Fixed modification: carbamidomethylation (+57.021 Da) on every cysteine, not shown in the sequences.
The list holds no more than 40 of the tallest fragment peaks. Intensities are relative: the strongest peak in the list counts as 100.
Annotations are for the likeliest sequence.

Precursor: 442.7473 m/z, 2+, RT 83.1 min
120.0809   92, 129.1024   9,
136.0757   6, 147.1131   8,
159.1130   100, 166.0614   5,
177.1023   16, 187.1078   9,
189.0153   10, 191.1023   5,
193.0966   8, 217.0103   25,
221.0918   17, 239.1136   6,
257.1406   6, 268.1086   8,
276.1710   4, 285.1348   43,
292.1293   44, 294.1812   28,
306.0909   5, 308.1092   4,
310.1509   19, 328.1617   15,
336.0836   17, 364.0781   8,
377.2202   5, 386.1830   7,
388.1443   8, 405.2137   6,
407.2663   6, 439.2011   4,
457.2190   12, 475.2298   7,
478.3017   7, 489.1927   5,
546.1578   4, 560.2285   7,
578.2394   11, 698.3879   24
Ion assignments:
  147.1131 y1
  294.1812 y2
  407.2663 y3
  478.3017 y4
  698.3879 y6
  187.1078 b2
  129.1024 y1-H2O
  276.1710 y2-H2O
  159.1130 a2
  193.0966 int GY-CO
  221.0918 int GY
  292.1293 int GYA
  405.2137 int GYAI
  120.0809 imm(F)
  136.0757 imm(Y)
Likeliest peptide: SVGYAIFK
Reliability: 99%
Other candidates: none found
Modified residues: none
Chemical formula: C43H65N9O11
Theoretical neutral mass: 883.4804 Da
Bond coverage: 5 of 7
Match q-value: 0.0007
Termini: one end was not made by the enzyme
Residues the ladder does not order: S1-V2, G3-Y4

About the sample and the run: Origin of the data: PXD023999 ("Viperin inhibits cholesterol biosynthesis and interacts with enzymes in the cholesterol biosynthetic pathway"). Derived from Homo sapiens. Recorded for this sample: strain: HEK293T; material: cells; genotype: 3x-FLAG-viperin overexpression; treatment: anti-FLAG pull-down; extract: anti-FLAG immunoprecipitation. Proteolysis: trypsin. Mass spectrometer: Orbitrap Fusion. Fragmentation method: HCD.